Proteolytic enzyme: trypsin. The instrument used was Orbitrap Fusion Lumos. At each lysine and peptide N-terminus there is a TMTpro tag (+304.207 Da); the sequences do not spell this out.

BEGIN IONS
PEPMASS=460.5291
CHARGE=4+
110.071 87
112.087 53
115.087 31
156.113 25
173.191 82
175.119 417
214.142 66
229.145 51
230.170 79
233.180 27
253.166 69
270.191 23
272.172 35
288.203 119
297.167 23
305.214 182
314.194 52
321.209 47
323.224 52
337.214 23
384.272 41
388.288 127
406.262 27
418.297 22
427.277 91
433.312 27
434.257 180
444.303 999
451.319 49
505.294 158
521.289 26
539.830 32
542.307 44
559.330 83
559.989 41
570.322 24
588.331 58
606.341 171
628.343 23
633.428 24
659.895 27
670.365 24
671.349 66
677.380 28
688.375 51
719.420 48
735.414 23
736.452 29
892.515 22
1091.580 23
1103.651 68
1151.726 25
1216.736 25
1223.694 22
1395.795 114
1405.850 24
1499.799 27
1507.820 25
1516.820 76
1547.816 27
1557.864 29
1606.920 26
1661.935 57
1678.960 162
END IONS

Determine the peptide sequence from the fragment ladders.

Taking the precursor at m/z 460.5291 with its charge of 4+, we get a neutral mass of 1838.087 Da.

y series, read from the C-terminus, beginning at water plus a proton (19.018):
y1 175.119: +156.101 = R
y3 444.303: +269.184 = a mass that would fit L/I + R
y4 559.330: +115.027 = D
y5 688.375: +129.045 = E
y? 1405.850: +717.475 = residues left unassigned
Final y -> MH+: 433.24 = E with the terminal +304.21

b-ion series, N-terminus onward, starting at 1.007 (a proton):
b1 434.257: +433.250 = E with the terminal +304.21
b2 505.294: +71.037 = A
b3 606.341: +101.047 = T
b4 719.420: +113.079 = L/I
b5 1151.726: +432.306 = K(+304.21)
b7 1395.795: +244.069 = a mass that would fit D + E, or M(+15.99) + P
MH+ less water exceeds the last b ion by 425.29, corresponding to residues left unassigned

Together the steps give EATLKED[269.184 Da]R, with each open stretch written as its mass. L is written for L/I.

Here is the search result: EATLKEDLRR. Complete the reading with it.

269.184 Da is LR, whose residues add up to 269.185.
Calculated mass 1838.087 Da; observed 1838.087 Da.

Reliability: firm, 99%
Marked peaks:
444.303,y3+
175.119,y1+
305.214,tag ion
434.257,b1+
606.341,b3+
505.294,b2+
1395.795,b7+
427.277,y3-NH3+
559.330,y4+
1103.651,y6-NH3+
214.142,y3-NH3++
671.349,y5-NH3+
588.331,b3-H2O+
112.087,R-NH3 immonium
314.194,y2-NH3+
688.375,y5+
719.420,b4+
542.307,y4-NH3+
677.380,int(KED)
406.262,a1+
1151.726,b5+
1216.736,y7-NH3+
670.365,y5-H2O+
1405.850,y9+
270.191,int(LR)